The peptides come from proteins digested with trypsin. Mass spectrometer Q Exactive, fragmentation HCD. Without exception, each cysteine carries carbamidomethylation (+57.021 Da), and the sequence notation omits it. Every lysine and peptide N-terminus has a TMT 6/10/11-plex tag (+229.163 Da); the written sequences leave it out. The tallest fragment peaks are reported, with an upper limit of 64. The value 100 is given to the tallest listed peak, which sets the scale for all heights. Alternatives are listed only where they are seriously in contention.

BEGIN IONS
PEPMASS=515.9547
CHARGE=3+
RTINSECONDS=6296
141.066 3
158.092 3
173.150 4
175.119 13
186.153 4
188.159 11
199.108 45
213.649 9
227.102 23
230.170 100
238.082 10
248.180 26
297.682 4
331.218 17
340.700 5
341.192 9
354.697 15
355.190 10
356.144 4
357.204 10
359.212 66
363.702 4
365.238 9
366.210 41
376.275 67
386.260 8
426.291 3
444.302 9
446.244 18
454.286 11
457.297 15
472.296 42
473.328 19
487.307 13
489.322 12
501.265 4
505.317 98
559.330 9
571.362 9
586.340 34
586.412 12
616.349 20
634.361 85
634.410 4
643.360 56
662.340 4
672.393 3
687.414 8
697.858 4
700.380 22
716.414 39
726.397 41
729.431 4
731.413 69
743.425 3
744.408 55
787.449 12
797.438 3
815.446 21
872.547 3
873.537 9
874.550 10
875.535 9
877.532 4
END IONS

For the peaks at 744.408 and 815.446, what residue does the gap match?
Measured gap 71.038 versus residue mass 71.037: a match to alanine (A).

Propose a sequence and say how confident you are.
ELNGTAPEEK
Confidence in the match: 99%

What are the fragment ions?
internal PE-CO (199.108), internal PE (227.102), intact tag (230.170), a1 (331.218), internal PEE (356.144), y4-H2O++ (357.204), b1 (359.212), y4++ (366.210), y1 (376.275), a2 (444.302), b2-H2O (454.286), b2 (472.296), y2-H2O (487.307), y2 (505.317), b3 (586.340), y3-H2O (616.349), y3 (634.361), b4 (643.360), a5 (716.414), b5-H2O (726.397), y4 (731.413), b5 (744.408), a6 (787.449), b6-H2O (797.438), b6 (815.446)

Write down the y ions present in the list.
y1, y2, y3 and y4.

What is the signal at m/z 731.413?
Ion y4 is the peak at m/z 731.413: the last 4 residues (PEEK), charge 1+.

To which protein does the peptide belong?
Phospholipase A-2-activating protein (PLAA, Q9Y263), residues 557 to 566.

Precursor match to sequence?
From the calculated m/z, 515.9557, an error of -1.9 ppm follows.